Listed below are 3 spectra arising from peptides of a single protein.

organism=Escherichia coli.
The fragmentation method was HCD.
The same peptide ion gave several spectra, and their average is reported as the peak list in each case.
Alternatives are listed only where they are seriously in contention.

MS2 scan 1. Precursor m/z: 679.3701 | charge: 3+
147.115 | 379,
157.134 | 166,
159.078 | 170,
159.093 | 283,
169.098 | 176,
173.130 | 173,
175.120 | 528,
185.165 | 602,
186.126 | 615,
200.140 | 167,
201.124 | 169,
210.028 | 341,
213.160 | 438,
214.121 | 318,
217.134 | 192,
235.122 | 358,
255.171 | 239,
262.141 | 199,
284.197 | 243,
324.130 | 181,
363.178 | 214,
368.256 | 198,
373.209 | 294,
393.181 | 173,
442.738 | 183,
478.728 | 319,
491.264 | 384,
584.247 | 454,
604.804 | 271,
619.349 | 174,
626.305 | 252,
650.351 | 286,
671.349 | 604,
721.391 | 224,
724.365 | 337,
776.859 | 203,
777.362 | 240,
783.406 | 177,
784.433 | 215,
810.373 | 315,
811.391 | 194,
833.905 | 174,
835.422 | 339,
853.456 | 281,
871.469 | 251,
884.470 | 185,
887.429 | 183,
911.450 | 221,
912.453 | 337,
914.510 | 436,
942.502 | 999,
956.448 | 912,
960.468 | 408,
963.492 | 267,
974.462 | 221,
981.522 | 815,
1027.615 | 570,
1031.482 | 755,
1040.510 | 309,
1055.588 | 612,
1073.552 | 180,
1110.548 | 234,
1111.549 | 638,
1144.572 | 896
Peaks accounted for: [(147.115, "y1"), (262.141, "y2"), (393.181, "y3"), (619.349, "y5"), (884.470, "y7"), (442.738, "y7^2"), (981.522, "y8"), (491.264, "y8^2"), (671.349, "b6"), (784.433, "b7"), (871.469, "b8"), (942.502, "b9"), (1055.588, "b10"), (853.456, "b8-H2O"), (914.510, "a9"), (363.178, "internal-PHQ")]
Best match: RIQSGELSAIPHQLIMDK (99%)

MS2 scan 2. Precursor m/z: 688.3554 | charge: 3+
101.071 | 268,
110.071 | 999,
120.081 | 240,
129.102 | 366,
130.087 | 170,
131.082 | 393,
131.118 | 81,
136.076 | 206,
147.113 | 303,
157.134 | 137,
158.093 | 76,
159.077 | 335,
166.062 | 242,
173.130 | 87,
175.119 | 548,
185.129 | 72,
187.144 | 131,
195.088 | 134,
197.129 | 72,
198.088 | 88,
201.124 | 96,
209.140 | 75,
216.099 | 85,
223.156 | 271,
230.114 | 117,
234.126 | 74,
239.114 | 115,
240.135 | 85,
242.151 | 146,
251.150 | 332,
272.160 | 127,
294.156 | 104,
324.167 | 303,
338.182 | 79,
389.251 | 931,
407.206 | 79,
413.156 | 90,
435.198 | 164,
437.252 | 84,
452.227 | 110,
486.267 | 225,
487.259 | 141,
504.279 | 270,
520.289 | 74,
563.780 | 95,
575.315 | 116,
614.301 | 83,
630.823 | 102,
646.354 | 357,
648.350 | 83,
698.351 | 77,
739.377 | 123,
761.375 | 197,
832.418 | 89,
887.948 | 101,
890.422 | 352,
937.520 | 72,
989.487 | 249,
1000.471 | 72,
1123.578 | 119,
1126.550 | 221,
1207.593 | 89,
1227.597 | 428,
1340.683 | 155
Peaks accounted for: [(175.119, "y1"), (389.251, "y3"), (504.279, "y4"), (575.315, "y5"), (646.354, "y6"), (761.375, "y7"), (890.422, "y8"), (989.487, "y9"), (1126.550, "y10"), (563.780, "y10^2"), (1227.597, "y11"), (614.301, "y11^2"), (1340.683, "y12"), (739.377, "y13^2"), (832.418, "y15^2"), (159.077, "b2"), (272.160, "b3"), (937.520, "b9"), (158.093, "y1-NH3"), (486.267, "y4-H2O"), (887.948, "y16-NH3^2"), (131.082, "a2"), (157.134, "internal-AI-CO"), (185.129, "internal-AI"), (198.088, "internal-QS-H2O"), (216.099, "internal-QS"), (223.156, "internal-HI-CO"), (239.114, "internal-TH"), (242.151, "internal-IQ"), (251.150, "internal-HI"), (324.167, "internal-SVH"), (338.182, "internal-THV"), (437.252, "internal-SVHI"), (452.227, "internal-QSVH"), (101.071, "Q immonium"), (110.071, "H immonium")]
Best match: SAIQSVHITHVEDAAN[+0.9840]TLR (99%)

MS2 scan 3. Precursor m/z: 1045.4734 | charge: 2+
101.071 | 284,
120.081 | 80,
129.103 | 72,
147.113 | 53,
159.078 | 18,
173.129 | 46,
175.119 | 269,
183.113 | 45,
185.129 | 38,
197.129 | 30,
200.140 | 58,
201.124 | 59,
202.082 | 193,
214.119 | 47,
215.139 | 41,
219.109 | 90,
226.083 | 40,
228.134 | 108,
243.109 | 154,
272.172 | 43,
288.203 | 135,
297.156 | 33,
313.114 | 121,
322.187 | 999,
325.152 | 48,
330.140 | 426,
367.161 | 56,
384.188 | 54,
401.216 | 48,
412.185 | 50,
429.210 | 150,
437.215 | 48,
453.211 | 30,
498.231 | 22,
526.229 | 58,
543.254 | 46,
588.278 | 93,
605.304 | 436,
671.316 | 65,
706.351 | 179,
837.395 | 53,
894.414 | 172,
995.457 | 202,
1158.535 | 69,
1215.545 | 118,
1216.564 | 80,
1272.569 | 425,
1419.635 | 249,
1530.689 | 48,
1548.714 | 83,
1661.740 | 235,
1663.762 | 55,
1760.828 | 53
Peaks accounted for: [(175.119, "y1"), (322.187, "y2"), (437.215, "y3"), (605.304, "y5"), (706.351, "y6"), (837.395, "y7"), (894.414, "y8"), (995.457, "y9"), (498.231, "y9^2"), (1158.535, "y10"), (1215.545, "y11"), (1272.569, "y12"), (1419.635, "y13"), (1661.740, "y15"), (202.082, "b2"), (330.140, "b3"), (429.210, "b4"), (543.254, "b5"), (671.316, "b6"), (588.278, "y5-NH3"), (313.114, "b3-NH3"), (412.185, "b4-NH3"), (526.229, "b5-NH3"), (401.216, "a4"), (159.078, "internal-TG"), (200.140, "internal-QV-CO"), (214.119, "internal-VN"), (228.134, "internal-QV"), (243.109, "internal-NQ"), (101.071, "Q immonium"), (120.081, "F immonium"), (1216.564, "y11+i")]
Best match: SNQVNQFGGYTGMTPADFR (99%)

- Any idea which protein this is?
  D-tagatose-1,6-bisphosphate aldolase subunit GatZ (gatZ, P0C8J8).

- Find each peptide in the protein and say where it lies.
  SNQVNQFGGYTGMTPADFR (47-65), SAIQSVHITHVEDAANTLR (180-198), RIQSGELSAIPHQLIMDK (389-406).

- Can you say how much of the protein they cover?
  The protein has 420 residues and they cover 56 of them (13%).